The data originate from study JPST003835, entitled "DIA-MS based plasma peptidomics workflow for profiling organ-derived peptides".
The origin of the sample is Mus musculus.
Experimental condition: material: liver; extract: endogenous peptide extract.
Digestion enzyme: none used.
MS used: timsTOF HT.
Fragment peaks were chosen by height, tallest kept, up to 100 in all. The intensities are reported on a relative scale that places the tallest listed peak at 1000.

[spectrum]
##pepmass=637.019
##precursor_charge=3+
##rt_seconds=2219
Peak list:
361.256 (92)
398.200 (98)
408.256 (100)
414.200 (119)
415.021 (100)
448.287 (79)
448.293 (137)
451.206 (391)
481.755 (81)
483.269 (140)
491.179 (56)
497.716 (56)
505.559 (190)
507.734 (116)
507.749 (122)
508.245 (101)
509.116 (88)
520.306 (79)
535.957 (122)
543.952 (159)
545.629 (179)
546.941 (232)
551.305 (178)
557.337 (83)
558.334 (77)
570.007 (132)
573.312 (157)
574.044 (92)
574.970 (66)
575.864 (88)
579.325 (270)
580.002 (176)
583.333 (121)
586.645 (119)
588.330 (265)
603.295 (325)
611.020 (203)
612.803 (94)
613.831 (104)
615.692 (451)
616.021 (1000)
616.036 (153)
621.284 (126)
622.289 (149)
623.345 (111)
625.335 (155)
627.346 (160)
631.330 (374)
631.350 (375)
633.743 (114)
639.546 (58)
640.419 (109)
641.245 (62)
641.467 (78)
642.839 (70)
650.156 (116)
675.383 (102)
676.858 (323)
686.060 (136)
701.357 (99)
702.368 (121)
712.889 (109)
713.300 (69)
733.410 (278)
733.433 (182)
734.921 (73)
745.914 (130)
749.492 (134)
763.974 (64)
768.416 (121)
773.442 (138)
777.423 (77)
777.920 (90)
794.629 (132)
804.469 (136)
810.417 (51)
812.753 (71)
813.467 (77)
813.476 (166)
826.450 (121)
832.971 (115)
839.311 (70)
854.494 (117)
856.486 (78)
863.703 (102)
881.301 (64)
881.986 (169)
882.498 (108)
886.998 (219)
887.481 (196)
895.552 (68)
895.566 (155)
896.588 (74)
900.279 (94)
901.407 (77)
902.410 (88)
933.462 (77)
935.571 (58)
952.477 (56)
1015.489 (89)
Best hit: HMESRIM[Oxidation]IPLKISPLQ
Posterior probability: 0.70
Next best: HM[Oxidation]ESRIMIPLKISPLQ (confidence 0.20)
The peaks do not settle the modification site.
Species: Mus musculus
Peak labels, taking the likeliest candidate: 448.287: y8^2 | 451.206: b7^2 | 507.749: b8^2 | 557.337: y5 | 615.692: precursor-64^3 | 631.350: precursor-17^3 | 676.858: b11^2 | 733.410: b12^2 | 768.416: b13-17^2 | 881.986: b15^2 | 895.566: y8 | 901.407: b7 | 902.410: b7+i